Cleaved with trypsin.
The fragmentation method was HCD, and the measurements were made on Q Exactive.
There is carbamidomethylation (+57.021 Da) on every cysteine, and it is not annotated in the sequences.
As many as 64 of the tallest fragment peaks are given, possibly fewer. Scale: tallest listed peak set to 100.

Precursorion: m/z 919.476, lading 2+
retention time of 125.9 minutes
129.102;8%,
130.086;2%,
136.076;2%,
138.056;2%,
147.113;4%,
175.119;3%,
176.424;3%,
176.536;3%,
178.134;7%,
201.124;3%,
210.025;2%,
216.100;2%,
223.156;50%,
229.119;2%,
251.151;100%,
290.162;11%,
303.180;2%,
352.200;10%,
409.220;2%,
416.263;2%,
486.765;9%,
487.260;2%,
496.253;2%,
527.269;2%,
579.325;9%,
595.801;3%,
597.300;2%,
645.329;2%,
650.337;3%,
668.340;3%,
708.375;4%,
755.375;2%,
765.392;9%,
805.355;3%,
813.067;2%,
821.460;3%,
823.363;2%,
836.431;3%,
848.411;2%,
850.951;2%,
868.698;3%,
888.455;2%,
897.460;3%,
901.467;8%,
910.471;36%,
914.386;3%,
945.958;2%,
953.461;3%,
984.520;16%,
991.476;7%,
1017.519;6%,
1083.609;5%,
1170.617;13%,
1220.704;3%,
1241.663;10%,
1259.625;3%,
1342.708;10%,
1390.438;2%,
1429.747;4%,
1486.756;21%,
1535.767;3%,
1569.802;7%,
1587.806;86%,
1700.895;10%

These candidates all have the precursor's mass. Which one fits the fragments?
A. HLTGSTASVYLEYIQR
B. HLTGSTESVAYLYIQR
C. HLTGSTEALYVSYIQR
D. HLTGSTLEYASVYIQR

Answer: A

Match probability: 99%
Labelled peaks: 175.12 is y1; 303.18 is y2; 416.26 is y3; 579.33 is y4; 708.38 is y5; 821.46 is y6; 984.52 is y7; 1170.62 is y9; 1241.66 is y10; 1342.71 is y11; 1429.75 is y12; 1486.76 is y13; 1587.81 is y14; 1700.90 is y15; 850.95 is y15^2+; 251.15 is b2; 352.20 is b3; 409.22 is b4; 496.25 is b5; 597.30 is b6; 668.34 is b7; 755.38 is b8; 1017.52 is b10; 1259.63 is b12; 1535.77 is b14; 1569.80 is y14-H2O; 650.34 is b7-H2O; 836.43 is b9-H2O; 223.16 is a2; 910.47 is p-H2O^2+; 136.08 is immonium Y